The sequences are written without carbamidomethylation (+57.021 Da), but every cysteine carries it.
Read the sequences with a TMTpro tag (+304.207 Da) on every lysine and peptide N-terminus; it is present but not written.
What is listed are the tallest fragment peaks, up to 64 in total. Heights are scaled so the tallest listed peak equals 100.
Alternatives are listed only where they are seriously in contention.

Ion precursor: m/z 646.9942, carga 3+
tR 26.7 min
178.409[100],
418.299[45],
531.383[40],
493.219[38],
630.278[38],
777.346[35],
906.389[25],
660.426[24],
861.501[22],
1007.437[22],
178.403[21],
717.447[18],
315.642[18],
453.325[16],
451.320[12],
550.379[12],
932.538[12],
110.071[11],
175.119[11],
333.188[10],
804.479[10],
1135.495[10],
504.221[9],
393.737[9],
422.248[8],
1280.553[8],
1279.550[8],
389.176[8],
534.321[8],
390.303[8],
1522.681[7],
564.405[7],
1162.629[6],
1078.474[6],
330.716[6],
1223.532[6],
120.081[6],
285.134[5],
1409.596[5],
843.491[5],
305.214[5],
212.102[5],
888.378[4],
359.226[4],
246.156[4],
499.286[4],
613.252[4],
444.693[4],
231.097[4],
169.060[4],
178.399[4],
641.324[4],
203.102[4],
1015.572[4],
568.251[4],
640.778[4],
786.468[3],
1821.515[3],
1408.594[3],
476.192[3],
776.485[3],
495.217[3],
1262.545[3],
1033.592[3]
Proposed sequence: ILEGSGATEFHCSAR
Estimated probability: 0.99
Other possibilities: nothing close
Mods: only the fixed ones
Theoretical neutral mass: 1937.9590 Da
Bonds covered: 14 of 14
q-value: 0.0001
Species: Homo sapiens
Peak annotations: [(110.07, "imm H"), (120.08, "imm F"), (175.12, "y1"), (203.10, "int TE-CO"), (231.10, "int TE"), (246.16, "y2"), (285.13, "int FH"), (305.21, "tag ion"), (315.64, "y5²⁺"), (333.19, "y3"), (389.18, "y6²⁺"), (390.30, "a1"), (418.30, "b1"), (444.69, "y7-H2O²⁺"), (476.19, "y4-NH3"), (493.22, "y4"), (495.22, "y8-H2O²⁺"), (504.22, "y8²⁺"), (531.38, "b2"), (568.25, "y10²⁺"), (613.25, "y5-NH3"), (630.28, "y5"), (641.32, "precursor-NH3³⁺"), (660.43, "b3"), (717.45, "b4"), (776.49, "a5"), (777.35, "y6"), (786.47, "b5-H2O"), (804.48, "b5"), (843.49, "b6-H2O"), (861.50, "b6"), (888.38, "y7-H2O"), (906.39, "y7"), (932.54, "b7"), (1007.44, "y8"), (1015.57, "b8-H2O"), (1033.59, "b8"), (1078.47, "y9"), (1135.50, "y10"), (1162.63, "b9"), (1279.55, "y12"), (1280.55, "y12 13C"), (1408.59, "y13"), (1409.60, "y13 13C")]

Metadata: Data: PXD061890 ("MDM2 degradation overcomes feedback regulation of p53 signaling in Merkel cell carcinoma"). Sample from Homo sapiens. The peptides come from proteins digested with trypsin. The peptide ions were fragmented by HCD; the mass spectrometer was Orbitrap Fusion Lumos.